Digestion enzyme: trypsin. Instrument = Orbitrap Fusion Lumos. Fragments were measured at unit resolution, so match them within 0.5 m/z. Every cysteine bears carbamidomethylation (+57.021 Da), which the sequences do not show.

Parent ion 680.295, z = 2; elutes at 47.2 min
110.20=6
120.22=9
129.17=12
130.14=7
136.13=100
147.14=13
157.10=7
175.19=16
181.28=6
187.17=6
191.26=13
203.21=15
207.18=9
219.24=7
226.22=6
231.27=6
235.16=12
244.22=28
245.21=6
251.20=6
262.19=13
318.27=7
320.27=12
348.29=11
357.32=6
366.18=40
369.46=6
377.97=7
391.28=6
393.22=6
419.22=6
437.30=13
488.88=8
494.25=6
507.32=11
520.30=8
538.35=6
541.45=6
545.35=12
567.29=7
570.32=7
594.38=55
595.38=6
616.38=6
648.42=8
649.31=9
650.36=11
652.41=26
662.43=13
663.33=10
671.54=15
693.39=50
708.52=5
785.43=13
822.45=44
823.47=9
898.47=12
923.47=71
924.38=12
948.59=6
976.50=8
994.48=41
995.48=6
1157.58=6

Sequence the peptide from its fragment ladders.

With m/z 680.295 and charge 2+, the precursor has a neutral mass of 1358.575 Da.

Series: y; read from: C-terminus; start: water plus a proton (19.018):
y1 175.19: +156.17 = R
y2 262.19: +87.00 = S
y3 393.22: +131.03 = M
y4 507.32: +114.10 = N
y5 594.38: +87.06 = S
y6 693.39: +99.01 = V
y7 822.45: +129.06 = E
y8 923.47: +101.02 = T
y9 994.48: +71.01 = A
Difference between MH+ and the last y ion: 365.10 = an unread stretch

b ladder as read from the N-terminus, with a proton (1.007) as the base:
b2 203.21: +202.20 = a gap that could be A + M, or D + S, or T + T
b3 366.18: +162.97 = Y
b4 437.30: +71.12 = A
b5 538.35: +101.05 = T

Partial sequence: [202.20]YATEVSNMSR.

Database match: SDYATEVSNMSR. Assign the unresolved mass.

SD accounts for the 202.20 gap (calc. 202.059).
Calculated mass 1358.577 Da; observed 1358.575 Da.

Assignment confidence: 0.99
Matched peaks:
175.19	y1
262.19	y2
393.22	y3
507.32	y4
594.38	y5
693.39	y6
822.45	y7
923.47	y8
994.48	y9
203.21	b2
366.18	b3
437.30	b4
538.35	b5
157.10	y1-H2O
244.22	y2-H2O
976.50	y9-H2O
488.88	y9-H2O²⁺
570.32	y10-H2O²⁺
348.29	b3-H2O
419.22	b4-H2O
520.30	b5-H2O
649.31	b6-H2O
671.54	parent-H2O²⁺
136.13	immonium Y
595.38	y5 M+1
823.47	y7 M+1
924.38	y8 M+1
995.48	y9 M+1